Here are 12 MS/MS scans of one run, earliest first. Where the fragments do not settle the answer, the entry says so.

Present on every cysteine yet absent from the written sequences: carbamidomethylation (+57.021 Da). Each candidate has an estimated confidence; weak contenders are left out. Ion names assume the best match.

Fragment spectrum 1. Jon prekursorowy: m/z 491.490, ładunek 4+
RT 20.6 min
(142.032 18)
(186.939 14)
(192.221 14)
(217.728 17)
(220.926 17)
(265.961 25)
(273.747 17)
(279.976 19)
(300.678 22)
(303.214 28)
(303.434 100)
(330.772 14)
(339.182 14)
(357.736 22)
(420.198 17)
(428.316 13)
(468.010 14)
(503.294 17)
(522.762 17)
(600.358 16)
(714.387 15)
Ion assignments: {"300.678": "y5++", "303.214": "y2+", "420.198": "b4+", "503.294": "y4+", "522.762": "y11++", "600.358": "y5+", "714.387": "y7+"}
Ranked matches: {"HGPQKQNEGASDGGPAEKR": "90%"}
PTMs: none

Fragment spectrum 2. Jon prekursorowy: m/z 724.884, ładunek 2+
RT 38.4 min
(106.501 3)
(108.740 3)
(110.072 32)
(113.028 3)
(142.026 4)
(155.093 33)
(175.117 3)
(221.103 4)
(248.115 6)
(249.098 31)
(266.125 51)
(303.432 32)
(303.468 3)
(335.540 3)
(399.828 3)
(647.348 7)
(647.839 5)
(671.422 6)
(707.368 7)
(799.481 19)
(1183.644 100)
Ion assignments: {"110.072": "immonium H", "175.117": "y1+", "248.115": "b2-H2O+", "249.098": "b2-NH3+", "266.125": "b2+", "647.348": "y12-H2O++", "647.839": "y12-NH3++", "671.422": "y6+", "799.481": "y7+", "1183.644": "y11+"}
Ranked matches: {"HQPTADQPSLAKR": "90%"}
PTMs: none

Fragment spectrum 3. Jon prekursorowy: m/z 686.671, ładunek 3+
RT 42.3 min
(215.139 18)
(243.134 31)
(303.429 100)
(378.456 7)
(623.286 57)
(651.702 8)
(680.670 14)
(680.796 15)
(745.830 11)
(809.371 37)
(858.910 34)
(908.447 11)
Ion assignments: {"215.139": "a2+", "243.134": "b2+", "623.286": "y10++", "680.670": "parent-H2O+++", "680.796": "y11++", "809.371": "y13++", "858.910": "y14++", "908.447": "y15++"}
Ranked matches: {"ELVVKEDHGEQRDQYGR": "90%"}
PTMs: none

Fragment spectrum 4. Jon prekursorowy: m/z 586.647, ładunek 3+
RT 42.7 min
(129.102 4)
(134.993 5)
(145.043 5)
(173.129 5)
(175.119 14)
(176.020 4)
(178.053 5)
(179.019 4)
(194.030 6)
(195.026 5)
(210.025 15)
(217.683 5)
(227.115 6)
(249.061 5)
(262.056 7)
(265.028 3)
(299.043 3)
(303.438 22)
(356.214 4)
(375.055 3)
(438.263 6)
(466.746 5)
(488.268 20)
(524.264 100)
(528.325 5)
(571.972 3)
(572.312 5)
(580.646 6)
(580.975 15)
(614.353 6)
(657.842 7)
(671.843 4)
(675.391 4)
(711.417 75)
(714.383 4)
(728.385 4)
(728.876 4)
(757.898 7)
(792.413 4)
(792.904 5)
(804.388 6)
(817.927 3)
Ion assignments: {"175.119": "y1+", "227.115": "b2-NH3+", "356.214": "y6++", "466.746": "b9++", "524.264": "b10++", "580.646": "parent-H2O+++", "580.975": "parent-NH3+++", "614.353": "y5+", "657.842": "y12++", "671.843": "b13++", "711.417": "y6+", "728.385": "b14++", "757.898": "y14++", "792.413": "b15++"}
Ranked matches: {"SRTVSASSRDPPTLQR": "99%"}
PTMs: none

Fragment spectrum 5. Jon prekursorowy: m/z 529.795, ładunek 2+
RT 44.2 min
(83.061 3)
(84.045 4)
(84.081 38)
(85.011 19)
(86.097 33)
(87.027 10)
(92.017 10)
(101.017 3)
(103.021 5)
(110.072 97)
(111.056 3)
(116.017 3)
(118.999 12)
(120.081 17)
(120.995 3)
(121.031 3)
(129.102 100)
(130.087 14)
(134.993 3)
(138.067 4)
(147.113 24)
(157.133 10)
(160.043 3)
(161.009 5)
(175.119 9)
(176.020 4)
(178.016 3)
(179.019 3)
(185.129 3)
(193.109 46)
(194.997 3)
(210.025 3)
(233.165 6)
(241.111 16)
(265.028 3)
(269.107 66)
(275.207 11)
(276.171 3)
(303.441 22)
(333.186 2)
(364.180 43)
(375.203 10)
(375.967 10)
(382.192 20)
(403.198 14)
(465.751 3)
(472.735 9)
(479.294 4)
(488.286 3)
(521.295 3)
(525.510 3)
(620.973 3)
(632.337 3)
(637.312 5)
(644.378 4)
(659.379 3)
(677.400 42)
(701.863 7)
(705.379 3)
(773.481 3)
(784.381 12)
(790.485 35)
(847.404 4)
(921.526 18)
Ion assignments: {"84.081": "immonium K-NH3", "86.097": "immonium L/I", "110.072": "immonium H", "120.081": "immonium F", "129.102": "y1-H2O+", "130.087": "y1-NH3+", "147.113": "y1+", "241.111": "a2+", "269.107": "b2+", "275.207": "y2+", "276.171": "int. FK", "364.180": "b3-H2O+", "382.192": "b3+", "403.198": "int. PTGF", "479.294": "y4+", "637.312": "b6+", "659.379": "y6-H2O+", "677.400": "y6+", "784.381": "b7+", "790.485": "y7+", "921.526": "y8+"}
Ranked matches: {"HMLPTGFKK": "99%"}
PTMs: none

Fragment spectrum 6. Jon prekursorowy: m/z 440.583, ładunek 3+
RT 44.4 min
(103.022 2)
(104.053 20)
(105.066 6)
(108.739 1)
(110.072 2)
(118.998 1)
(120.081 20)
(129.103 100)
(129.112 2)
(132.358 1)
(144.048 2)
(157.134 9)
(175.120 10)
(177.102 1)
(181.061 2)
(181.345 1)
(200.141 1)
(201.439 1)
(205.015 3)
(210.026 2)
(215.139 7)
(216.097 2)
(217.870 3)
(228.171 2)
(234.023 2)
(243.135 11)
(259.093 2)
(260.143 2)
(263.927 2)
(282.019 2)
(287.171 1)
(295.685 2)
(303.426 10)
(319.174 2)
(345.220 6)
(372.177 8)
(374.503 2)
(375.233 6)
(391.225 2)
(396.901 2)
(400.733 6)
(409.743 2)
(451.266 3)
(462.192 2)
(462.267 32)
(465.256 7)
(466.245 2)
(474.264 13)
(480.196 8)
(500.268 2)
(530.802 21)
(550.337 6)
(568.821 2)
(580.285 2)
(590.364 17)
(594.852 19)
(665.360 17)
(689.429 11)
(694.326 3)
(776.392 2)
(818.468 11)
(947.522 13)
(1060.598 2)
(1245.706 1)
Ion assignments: {"104.053": "immonium M", "175.120": "y1+", "215.139": "int. IE-CO", "228.171": "int. VK", "243.135": "int. IE", "259.093": "int. EE", "260.143": "b2+", "287.171": "y5-NH3++", "295.685": "y5++", "345.220": "y6++", "372.177": "int. IEE", "375.233": "y3+", "396.901": "y10+++", "400.733": "y7-H2O++", "409.743": "y7++", "462.267": "y4+", "465.256": "y8-H2O++", "474.264": "y8++", "530.802": "y9++", "590.364": "y5+", "594.852": "y10++", "689.429": "y6+", "818.468": "y7+", "947.522": "y8+", "1060.598": "y9+"}
Ranked matches: {"MKIEEVKSTVR": "99%"}
PTMs: none

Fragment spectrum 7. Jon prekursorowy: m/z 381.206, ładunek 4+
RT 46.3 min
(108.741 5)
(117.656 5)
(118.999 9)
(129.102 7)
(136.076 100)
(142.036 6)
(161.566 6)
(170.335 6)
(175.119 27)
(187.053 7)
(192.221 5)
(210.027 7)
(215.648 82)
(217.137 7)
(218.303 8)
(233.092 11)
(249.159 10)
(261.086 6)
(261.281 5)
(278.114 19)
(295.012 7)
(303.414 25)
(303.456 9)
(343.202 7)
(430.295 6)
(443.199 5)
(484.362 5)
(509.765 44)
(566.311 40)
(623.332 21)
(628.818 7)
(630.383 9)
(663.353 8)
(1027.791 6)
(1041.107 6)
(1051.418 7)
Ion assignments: {"136.076": "immonium Y", "175.119": "y1+", "215.648": "y3++", "249.159": "a2+", "278.114": "int. YN", "509.765": "y8++", "566.311": "y9++", "623.332": "y10++"}
Ranked matches: {"LYNLTKEDDVRR": "90%"}
PTMs: none

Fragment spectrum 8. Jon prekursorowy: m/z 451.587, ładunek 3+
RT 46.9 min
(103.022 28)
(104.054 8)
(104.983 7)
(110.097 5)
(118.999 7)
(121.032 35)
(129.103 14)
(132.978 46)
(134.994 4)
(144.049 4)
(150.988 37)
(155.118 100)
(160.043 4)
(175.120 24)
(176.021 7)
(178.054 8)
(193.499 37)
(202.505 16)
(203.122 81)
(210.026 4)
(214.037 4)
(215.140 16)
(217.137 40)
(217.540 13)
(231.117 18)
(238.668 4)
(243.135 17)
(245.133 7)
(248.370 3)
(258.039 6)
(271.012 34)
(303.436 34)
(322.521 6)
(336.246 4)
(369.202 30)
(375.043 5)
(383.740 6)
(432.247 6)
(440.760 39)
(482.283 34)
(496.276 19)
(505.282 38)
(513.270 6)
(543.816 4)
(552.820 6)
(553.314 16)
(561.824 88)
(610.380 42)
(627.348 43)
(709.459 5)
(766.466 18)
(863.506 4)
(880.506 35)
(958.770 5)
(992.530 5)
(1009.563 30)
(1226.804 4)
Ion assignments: {"104.054": "immonium M", "175.120": "y1+", "203.122": "a2+", "215.140": "int. IE-CO", "217.137": "int. MI-CO", "231.117": "b2+", "243.135": "int. IE", "245.133": "int. MI", "369.202": "y3+", "383.740": "y7++", "432.247": "y8-NH3++", "440.760": "y8++", "482.283": "y4+", "496.276": "y9-H2O++", "505.282": "y9++", "552.820": "y10-H2O++", "553.314": "y10-NH3++", "561.824": "y10++", "610.380": "y5+", "627.348": "y11++", "709.459": "y6+", "766.466": "y7+", "880.506": "y8+", "992.530": "y9-NH3+", "1009.563": "y9+"}
Ranked matches: {"VMIENGVKLGHR": "99%"}
PTMs: none

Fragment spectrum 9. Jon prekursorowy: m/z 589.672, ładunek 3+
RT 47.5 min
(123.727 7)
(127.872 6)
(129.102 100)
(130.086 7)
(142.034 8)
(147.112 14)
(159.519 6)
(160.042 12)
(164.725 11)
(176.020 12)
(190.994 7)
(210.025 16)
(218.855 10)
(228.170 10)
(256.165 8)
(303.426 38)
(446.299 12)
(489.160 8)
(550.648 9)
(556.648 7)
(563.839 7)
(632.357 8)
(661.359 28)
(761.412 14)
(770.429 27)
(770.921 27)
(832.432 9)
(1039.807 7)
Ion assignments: {"129.102": "y1-H2O+", "130.086": "y1-NH3+", "147.112": "y1+", "228.170": "b2+", "446.299": "y4+", "556.648": "y15+++", "632.357": "y6+", "661.359": "b12++", "761.412": "y14-H2O++", "770.429": "y14++", "832.432": "y8+"}
Ranked matches: {"VKVKLEHTEAADVSIK": "90%"}
PTMs: none

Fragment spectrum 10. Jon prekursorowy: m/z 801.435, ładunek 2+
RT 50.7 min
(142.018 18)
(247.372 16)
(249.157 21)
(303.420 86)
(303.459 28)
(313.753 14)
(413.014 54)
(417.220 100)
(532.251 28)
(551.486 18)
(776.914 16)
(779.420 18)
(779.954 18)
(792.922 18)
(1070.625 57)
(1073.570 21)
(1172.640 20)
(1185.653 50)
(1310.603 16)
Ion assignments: {"417.220": "y4+", "532.251": "y5+", "792.922": "parent-NH3++", "1070.625": "b10+", "1073.570": "y10+", "1172.640": "y11+", "1185.653": "b11+"}
Ranked matches: {"TATRVVLLTDDAGNR": "90%"}
PTMs: none

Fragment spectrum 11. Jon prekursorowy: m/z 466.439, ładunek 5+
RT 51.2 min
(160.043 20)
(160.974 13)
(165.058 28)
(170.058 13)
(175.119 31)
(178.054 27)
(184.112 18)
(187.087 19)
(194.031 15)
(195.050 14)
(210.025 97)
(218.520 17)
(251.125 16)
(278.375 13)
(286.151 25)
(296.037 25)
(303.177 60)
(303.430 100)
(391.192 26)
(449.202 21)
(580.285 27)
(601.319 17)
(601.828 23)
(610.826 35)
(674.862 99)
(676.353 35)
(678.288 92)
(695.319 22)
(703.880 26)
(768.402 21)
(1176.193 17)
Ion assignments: {"175.119": "y1+", "286.151": "y2-NH3+", "303.177": "y2+", "580.285": "y4+", "601.319": "b11++", "674.862": "b12++", "678.288": "y5-NH3+", "695.319": "y5+"}
Ranked matches: {"AGPLRHKEPNTFWVDNYQR": "90%"}
PTMs: none

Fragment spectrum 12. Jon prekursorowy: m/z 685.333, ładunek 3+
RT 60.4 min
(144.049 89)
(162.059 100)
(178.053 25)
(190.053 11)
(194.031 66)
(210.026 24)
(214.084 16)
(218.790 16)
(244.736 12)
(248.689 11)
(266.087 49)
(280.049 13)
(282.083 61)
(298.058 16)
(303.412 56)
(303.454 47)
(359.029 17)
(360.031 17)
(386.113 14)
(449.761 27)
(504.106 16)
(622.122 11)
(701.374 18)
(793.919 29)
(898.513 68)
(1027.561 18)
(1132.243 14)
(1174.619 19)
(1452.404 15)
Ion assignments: {"162.059": "a1+", "190.053": "b1+", "449.761": "y8++", "701.374": "y12++", "793.919": "y14++", "898.513": "y8+", "1027.561": "y9+", "1174.619": "y10+"}
Ranked matches: {"(ac)-M(ox)FMNANLFEPGKSKPER": "70%", "(ac)-MFM(ox)NANLFEPGKSKPER": "20%"}
The site of the modification is ambiguous.

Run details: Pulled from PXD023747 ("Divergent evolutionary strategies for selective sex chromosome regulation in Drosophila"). The sample was prepared from Drosophila virilis. FLAG pull-down; on-bead trypsin digestion, reduction, alkylation, desalting; Ultimate 3000 nanoLC, 15 cm ReproSil C18-AQ column, 50-min acetonitrile gradient; Q Exactive HF, data-dependent top-10 acquisition, label-free. Digestion protease: trypsin. These are HCD spectra acquired on Q Exactive HF.